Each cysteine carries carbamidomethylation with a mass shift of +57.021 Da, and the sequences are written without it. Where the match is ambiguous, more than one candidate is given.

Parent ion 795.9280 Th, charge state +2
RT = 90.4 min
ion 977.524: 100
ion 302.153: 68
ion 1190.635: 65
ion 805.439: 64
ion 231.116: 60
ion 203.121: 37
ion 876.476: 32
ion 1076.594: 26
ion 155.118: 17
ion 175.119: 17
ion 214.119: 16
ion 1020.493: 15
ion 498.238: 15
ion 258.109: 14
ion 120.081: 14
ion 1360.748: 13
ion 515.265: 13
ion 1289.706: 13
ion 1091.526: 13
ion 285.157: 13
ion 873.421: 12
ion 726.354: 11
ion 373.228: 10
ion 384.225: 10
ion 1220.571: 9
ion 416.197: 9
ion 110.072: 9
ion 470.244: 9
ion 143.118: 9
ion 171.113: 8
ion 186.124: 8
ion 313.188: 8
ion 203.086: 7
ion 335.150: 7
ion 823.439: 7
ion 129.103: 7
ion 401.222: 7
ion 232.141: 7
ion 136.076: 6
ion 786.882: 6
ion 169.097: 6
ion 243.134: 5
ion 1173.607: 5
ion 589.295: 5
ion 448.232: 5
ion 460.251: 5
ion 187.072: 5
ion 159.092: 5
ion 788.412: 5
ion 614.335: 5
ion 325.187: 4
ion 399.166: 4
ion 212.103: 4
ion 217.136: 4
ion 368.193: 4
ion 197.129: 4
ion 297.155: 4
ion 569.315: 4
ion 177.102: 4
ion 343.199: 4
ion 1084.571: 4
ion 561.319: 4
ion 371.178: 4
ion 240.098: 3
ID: VMAVNVTAPFLLCR
Probability: 0.99
Runners-up: none
Molecular formula: C71H119N19O18S2
Theoretical neutral mass: 1589.8422 Da
Precursor error: -0.5 ppm
Intensity explained: 76%
Bond coverage: 11 of 13
From protein: NAD-dependent epimerase/dehydratase family protein (MXAN_1416, Q1DCF0)
Assignments:
ion	m/z
y8	977.52
b3	302.15
y10	1190.64
y6	805.44
b2	231.12
a2	203.12
y7	876.48
y9	1076.59
y1	175.12
int VN	214.12
b5-NH3	498.24
F immonium	120.08
y12	1360.75
b5	515.27
y11	1289.71
int AVN	285.16
a4	373.23
int AVNV	384.23
int MAVN	416.20
int AV-CO	143.12
int AV	171.11
int VN-CO	186.12
int VNV	313.19
int MA	203.09
y2	335.15
b4	401.22
int AP	169.10
y10-NH3	1173.61
y3	448.23
y6-NH3	788.41
b6	614.34
y4	561.32

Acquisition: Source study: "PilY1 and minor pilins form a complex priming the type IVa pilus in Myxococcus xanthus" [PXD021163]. Taxon: Myxococcus xanthus DK 1622. Conditions of this sample: strain: DK1622 derivative. Proteolysis: trypsin. Data acquired on Q Exactive.